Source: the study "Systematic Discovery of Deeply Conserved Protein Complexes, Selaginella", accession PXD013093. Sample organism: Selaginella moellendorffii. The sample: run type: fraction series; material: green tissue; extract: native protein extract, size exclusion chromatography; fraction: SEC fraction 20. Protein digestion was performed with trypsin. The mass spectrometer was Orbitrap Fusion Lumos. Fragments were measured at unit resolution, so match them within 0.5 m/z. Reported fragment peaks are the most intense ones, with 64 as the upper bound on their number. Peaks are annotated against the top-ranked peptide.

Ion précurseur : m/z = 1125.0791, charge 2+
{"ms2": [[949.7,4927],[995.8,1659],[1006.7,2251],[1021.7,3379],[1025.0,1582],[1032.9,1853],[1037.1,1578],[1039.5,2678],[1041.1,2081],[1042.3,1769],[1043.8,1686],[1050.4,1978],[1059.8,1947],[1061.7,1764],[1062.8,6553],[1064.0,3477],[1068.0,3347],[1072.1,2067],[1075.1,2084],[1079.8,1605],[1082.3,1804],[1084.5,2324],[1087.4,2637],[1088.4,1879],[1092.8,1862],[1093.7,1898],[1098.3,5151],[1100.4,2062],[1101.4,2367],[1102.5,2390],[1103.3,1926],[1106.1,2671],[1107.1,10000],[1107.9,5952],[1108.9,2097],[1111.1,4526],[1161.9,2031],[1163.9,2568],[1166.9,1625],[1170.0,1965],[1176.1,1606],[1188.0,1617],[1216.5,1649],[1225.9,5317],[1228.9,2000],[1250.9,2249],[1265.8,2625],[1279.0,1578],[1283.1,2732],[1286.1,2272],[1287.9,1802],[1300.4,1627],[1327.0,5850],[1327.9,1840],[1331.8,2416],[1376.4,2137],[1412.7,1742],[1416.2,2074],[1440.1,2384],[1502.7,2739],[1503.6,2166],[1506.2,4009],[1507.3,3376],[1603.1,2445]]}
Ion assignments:
  949.7 y8
  1062.8 y9 +L
  1225.9 y10 +Y
  1327.0 y11 +T
  1440.1 y12 +L
  1603.1 y13 +Y
  1188.0 b10
  1064.0 y9 M+1
  1327.9 y11 M+1
Best match: SLGLLYYLTYLDNDM[+15.9949]LLGR (prob. 90%)
Explained intensity: 20%
Backbone bonds with an ion: 6 of 18
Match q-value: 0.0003
Order not fixed by the main ion series: S1-Y6, D12-R19